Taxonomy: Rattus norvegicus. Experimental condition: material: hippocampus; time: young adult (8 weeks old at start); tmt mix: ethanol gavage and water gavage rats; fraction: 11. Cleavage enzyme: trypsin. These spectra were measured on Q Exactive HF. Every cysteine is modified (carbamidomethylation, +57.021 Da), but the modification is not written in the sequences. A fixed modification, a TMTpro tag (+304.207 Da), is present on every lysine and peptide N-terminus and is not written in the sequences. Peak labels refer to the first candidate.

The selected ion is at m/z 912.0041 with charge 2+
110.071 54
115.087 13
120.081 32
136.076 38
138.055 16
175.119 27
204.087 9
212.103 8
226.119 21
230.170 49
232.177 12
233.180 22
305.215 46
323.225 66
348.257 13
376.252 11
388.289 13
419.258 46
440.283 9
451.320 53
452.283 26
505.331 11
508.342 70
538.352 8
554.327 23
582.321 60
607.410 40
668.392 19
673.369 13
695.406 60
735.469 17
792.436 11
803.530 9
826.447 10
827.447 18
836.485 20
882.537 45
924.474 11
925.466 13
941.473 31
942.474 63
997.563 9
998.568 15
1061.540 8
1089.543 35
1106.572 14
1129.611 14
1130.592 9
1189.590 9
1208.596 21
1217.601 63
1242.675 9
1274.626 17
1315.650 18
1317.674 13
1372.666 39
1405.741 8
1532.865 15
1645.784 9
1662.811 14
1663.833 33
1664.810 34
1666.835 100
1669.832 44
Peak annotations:
* 451.320 = y1 +K
* 508.342 = y2 +G
* 607.410 = y3 +V
* 735.469 = y4 +Q
* 882.537 = y5 +F
* 997.563 = y6 +D
* 419.258 = b1 +N
* 582.321 = b2 +Y
* 695.406 = b3 +I
* 826.447 = b4 +M
* 941.473 = b5 +D
* 554.327 = a2
* 120.081 = imm F
* 136.076 = imm Y
* 305.215 = cleaved tag
Candidate: NYIMDFQVGK (confident)
Formula: C71[13C]14H133N15[15N]4O22S
Theoretical neutral mass: 1821.9944 Da
Error: -0.4 ppm
Share of listed intensity explained: 34%
Cleavages seen: 9 of 9
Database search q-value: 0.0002
Source protein: Retinol-binding protein 1 (Rbp1, P02696)
Taxon: Rattus norvegicus
Stretches of unproven order: none